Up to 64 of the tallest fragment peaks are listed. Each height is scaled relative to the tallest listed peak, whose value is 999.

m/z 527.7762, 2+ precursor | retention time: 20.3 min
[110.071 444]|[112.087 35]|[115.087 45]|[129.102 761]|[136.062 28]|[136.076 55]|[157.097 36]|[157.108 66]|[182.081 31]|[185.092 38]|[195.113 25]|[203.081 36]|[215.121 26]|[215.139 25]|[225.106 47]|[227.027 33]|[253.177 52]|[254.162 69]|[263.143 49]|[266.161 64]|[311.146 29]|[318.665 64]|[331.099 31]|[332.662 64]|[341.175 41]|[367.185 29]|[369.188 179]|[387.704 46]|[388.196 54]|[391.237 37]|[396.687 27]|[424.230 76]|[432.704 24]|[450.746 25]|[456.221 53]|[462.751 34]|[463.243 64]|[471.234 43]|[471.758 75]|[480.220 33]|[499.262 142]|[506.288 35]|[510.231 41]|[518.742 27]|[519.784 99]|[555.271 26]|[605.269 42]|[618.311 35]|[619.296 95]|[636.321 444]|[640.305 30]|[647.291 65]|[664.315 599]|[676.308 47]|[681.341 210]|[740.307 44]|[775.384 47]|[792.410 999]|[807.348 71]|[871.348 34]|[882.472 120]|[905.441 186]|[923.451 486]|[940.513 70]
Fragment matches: 110.071 = imm H | 112.087 = imm R-17 | 254.162 = b2 | 263.143 = y2 | 266.161 = HK internal | 332.662 = b6^2+ | 369.188 = b3 | 387.704 = b7-18^2+ | 388.196 = b7-17^2+ | 391.237 = y3 | 424.230 = SAHK internal | 456.221 = b4 | 510.231 = b5-17 | 636.321 = a6 | 647.291 = b6-17 | 664.315 = b6 | 775.384 = b7-17 | 792.410 = b7 | 905.441 = b8-18 | 923.451 = b8
Proposed sequence: RPDSAHKML
Match confidence: secure
Mods: none | Calculated mass: 1053.5389 Da | Precursor error: -1.0 ppm | Cleavages seen: 6 of 8 | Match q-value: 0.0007 | Protein match: Palladin (PALLD, Q8WX93) | Protein positions: 1176-1184 | Protein's organism: Homo sapiens | Precursor neutral mass: 1053.538 Da

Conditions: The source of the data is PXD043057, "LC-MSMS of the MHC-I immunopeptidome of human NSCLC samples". Sample source (organism): Homo sapiens. No digest: the peptides were measured without adding a protease. What were the spectra measured on? orbitrap.